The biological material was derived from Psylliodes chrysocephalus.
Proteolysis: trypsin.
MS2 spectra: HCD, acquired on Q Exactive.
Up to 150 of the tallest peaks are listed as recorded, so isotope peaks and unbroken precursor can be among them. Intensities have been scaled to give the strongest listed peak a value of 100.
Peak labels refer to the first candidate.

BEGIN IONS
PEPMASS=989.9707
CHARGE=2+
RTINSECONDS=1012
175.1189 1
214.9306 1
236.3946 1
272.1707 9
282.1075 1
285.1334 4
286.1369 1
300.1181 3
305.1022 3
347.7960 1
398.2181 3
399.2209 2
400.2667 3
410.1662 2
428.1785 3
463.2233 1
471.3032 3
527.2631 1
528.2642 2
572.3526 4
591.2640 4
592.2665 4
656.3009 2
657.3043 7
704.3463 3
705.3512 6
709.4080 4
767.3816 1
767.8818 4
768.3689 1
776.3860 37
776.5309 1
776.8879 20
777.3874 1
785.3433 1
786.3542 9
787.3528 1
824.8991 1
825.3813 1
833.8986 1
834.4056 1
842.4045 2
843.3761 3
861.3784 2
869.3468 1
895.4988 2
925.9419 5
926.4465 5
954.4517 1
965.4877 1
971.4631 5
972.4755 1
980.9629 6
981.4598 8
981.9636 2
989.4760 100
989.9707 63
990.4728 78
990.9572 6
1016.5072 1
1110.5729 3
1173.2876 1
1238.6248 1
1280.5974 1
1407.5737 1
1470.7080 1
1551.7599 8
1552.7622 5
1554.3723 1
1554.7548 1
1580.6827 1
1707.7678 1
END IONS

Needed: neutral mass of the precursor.
The neutral mass is 1977.927 Da, from (m/z − 1.00728) × 2.

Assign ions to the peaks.
ion	m/z
y(1) +R	175.12
y(2) +P	272.17
y(3) +K	400.27
y(4) +A	471.30
y(5) +T	572.35
y(6) +H	709.41
y(7) +W	895.50
y(9) +TN	1110.57
y(10) +Q	1238.62
y(13) +PSE	1551.76
y(13)^2	776.39
y(14)^2 +D	833.90
y(16)^2 +PS	925.94
y(17)^2 +G	954.45
b(5)	428.18
b(13)	1407.57
b(16) +TAK	1707.77
y(13)-H2O^2	767.38
y(13)-NH3^2	767.88
y(14)-H2O^2	824.90
y(14)-NH3^2	825.38
b(5)-H2O	410.17
p-H2O^2	980.96
p^2	989.97
int PSD-H2O	282.11
int PSD	300.12
y(13)^2 isotope	776.89
y(13)^2 2nd isotope	777.39
y(14)^2 isotope	834.41
y(16)^2 isotope	926.45
p-H2O^2 isotope	981.46
p-H2O^2 2nd isotope	981.96
p^2 isotope	990.47
y(13) isotope	1552.76

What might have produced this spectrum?
AGPSDPSEQTNWHTAKPR
Conf.: 99%

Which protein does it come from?
non-specific serine/threonine protein kinase (PSYICH_LOCUS4557, A0A9P0CR31), residues 3439 to 3456.

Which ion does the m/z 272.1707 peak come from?
You are looking at y(2) at m/z 272.1707, which corresponds to the last 2 residues (PR), charge 1+.

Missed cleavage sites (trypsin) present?
None.

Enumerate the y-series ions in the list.
y1, y2, y3, y4, y5, y6, y7, y9, y10, y13, y14, y16 and y17.